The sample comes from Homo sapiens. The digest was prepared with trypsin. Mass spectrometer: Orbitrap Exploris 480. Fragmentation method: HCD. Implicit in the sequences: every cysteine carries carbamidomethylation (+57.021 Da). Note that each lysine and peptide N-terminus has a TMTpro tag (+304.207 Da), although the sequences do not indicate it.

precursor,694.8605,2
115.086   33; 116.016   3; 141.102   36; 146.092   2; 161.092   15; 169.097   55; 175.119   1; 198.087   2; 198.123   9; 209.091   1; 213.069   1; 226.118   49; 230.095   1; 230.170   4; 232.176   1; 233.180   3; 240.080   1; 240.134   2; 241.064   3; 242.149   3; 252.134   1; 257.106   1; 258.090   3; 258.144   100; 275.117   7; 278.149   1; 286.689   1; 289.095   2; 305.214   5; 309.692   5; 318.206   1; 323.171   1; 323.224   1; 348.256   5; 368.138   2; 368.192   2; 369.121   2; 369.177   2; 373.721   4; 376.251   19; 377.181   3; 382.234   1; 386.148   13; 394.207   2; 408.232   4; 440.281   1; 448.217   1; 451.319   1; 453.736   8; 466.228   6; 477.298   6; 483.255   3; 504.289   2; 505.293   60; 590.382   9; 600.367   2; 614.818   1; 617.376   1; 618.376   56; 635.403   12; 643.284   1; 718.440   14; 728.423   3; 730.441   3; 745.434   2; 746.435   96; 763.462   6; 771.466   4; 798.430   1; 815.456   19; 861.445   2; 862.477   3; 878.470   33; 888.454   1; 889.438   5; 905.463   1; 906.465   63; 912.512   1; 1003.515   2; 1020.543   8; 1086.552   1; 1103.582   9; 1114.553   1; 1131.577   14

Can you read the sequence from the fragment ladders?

Converting the precursor at m/z 694.8605 (2+) to neutral mass gives 1387.706 Da.

y series, C-terminal residue first, counted from water plus a proton (19.018):
y2 161.092: +142.074 = tentatively A + A
y3 258.144: +97.052 = P
y5 483.255: +225.111 = possibly P + Q (order not shown)
y6 643.284: +160.029 = C(+57.02)
Last y -> MH+ (whole peptide): 745.43 = residues left unassigned

Reading the b ions from the N-terminus, with a proton (1.007) as the start:
b1 376.251: +375.244 = A with the terminal +304.21
b2 505.293: +129.042 = E
b3 618.376: +113.083 = L/I
b4 746.435: +128.059 = Q
b5 906.465: +160.030 = C(+57.02)
b6 1003.515: +97.050 = P
b7 1131.577: +128.062 = Q
Between the last b ion and the whole peptide (MH+ - H2O): 239.13 = residues left unassigned

Combined: AELQCPQP[142.074]. These steps give only the mass of each gap. L is written for L/I.

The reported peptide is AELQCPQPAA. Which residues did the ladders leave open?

142.074: AA, 142.074 by calculation
Total: 1387.709 Da calculated, 1387.706 Da from the precursor.

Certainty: 99%
Explained peaks: 141.10 is internal-PA-CO, 161.09 is y2, 169.10 is internal-PA, 198.12 is internal-PQ-CO, 226.12 is internal-PQ, 230.10 is internal-CP-CO, 240.13 is y3-H2O, 242.15 is internal-LQ, 258.09 is internal-CP, 258.14 is y3, 289.10 is internal-QC, 305.21 is tag ion, 323.17 is internal-PQP, 348.26 is a1, 368.19 is y4-H2O, 369.18 is y4-NH3, 376.25 is b1, 386.15 is internal-QCP, 394.21 is internal-PQPA, 466.23 is y5-NH3, 477.30 is a2, 483.26 is y5, 505.29 is b2, 590.38 is a3, 600.37 is b3-H2O, 618.38 is b3, 643.28 is y6, 718.44 is a4, 728.42 is b4-H2O, 746.44 is b4, 878.47 is a5, 888.45 is b5-H2O, 889.44 is b5-NH3, 906.47 is b5, 1003.52 is b6, 1103.58 is a7, 1114.55 is b7-NH3, 1131.58 is b7